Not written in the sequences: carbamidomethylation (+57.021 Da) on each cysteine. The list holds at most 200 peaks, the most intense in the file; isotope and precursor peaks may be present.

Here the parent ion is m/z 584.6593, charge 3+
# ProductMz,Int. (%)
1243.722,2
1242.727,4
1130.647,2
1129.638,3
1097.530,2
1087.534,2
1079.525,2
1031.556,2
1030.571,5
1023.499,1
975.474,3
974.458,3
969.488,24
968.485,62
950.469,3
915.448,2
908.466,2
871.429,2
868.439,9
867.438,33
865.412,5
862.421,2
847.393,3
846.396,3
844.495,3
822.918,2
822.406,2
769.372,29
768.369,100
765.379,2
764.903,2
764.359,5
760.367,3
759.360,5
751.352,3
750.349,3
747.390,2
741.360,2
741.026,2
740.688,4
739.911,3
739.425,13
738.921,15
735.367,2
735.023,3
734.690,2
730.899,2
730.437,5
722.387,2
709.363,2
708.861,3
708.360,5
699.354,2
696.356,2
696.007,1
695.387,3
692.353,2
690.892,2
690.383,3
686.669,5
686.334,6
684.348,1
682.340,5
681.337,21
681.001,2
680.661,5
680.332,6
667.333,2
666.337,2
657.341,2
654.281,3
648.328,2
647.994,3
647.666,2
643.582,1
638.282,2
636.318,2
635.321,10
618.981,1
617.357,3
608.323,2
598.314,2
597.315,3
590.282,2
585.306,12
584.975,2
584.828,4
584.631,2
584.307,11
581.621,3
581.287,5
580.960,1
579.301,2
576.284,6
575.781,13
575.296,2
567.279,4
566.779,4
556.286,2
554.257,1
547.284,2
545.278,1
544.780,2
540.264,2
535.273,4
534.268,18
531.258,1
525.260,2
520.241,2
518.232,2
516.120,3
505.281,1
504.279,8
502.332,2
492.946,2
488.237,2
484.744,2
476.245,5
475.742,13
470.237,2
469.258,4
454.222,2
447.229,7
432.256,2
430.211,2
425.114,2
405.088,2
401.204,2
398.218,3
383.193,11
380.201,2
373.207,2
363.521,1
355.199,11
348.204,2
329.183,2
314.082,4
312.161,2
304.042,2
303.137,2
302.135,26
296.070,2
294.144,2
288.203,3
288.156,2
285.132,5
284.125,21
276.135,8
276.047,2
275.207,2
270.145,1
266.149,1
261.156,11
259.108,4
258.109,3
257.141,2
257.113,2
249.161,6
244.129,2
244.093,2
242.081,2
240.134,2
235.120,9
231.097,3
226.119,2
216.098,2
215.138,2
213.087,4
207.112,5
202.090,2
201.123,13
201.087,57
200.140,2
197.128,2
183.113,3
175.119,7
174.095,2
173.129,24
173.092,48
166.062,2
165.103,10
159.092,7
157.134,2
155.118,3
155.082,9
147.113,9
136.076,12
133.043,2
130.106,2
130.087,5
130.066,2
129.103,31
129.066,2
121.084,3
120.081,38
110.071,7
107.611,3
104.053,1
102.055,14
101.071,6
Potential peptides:
#1 FQPHLVWNIDQVKK (99%)
Formula: C83H126N22O20; Precursor error: +2.4 ppm; Cleavages seen: 11 of 13; Neutral mass: 1750.956 Da; Residues whose order the peaks leave open: F1-Q2, Q11-V12
Fragment ions:
- immonium Q, 101.071
- immonium H, 110.071
- immonium F, 120.081
- immonium F 13C, 121.084
- y1-H2O, 129.103
- y1-NH3, 130.087
- y1-H2O 13C, 130.106
- y1, 147.113
- immonium W, 159.092
- b2-NH3, 259.108
- y2, 275.207
- b2, 276.135
- y12+++, 492.946
- y4, 502.332
- y5, 617.357
- b11-NH3++, 681.337
- y11++, 690.383
- b6, 722.387
- y6, 730.437
- y12++, 738.921
- y12++ 13C, 739.425
- y7, 844.495
- b7, 908.466
- y8, 1030.571
- y9, 1129.638
- y9 13C, 1130.647
- y10, 1242.727
- y10 13C, 1243.722

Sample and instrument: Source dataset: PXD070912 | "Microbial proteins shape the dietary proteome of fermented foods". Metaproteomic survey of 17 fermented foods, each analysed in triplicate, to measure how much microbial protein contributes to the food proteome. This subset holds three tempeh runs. Sample details: material: tempeh; extract: SDS lysate, S-Trap tryptic peptides. enzyme=trypsin. Acquired on Orbitrap Exploris 480 with HCD.